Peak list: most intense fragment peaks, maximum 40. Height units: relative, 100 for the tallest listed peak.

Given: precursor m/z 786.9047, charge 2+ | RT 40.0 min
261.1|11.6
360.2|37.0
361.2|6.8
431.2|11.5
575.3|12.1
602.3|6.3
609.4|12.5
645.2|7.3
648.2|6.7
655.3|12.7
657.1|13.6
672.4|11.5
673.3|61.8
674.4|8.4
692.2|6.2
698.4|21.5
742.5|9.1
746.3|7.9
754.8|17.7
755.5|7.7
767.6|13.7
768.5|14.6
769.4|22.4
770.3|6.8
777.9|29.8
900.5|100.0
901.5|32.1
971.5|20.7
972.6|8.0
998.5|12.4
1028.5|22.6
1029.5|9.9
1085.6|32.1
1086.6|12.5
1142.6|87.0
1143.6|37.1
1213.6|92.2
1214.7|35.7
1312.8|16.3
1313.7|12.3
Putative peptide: M[+15.9949]LVAGGGAPEVELASR
Conf.: 99%
Molecular formula: C66H113N19O23S
Observed mass: 1571.795 Da
Fragment assignments:
* 261.1 = b2
* 360.2 = b3
* 361.2 = b3 13C
* 431.2 = b4
* 575.3 = y5
* 602.3 = b7
* 655.3 = b8-18
* 657.1 = y14^2
* 673.3 = b8
* 674.4 = y6
* 777.9 = p-18^2
* 900.5 = y8
* 901.5 = y8 13C
* 971.5 = y9
* 972.6 = y9 13C
* 998.5 = b11
* 1028.5 = y10
* 1029.5 = y10 13C
* 1085.6 = y11
* 1086.6 = y11 13C
* 1142.6 = y12
* 1143.6 = y12 13C
* 1213.6 = y13
* 1214.7 = y13 13C
* 1312.8 = y14
* 1313.7 = y14 13C

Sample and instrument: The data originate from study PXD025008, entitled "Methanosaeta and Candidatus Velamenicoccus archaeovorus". Digestion: trypsin. Note that the data were acquired on LTQ Orbitrap Velos with CID fragmentation. Expect fragment mass errors of up to 0.5 m/z.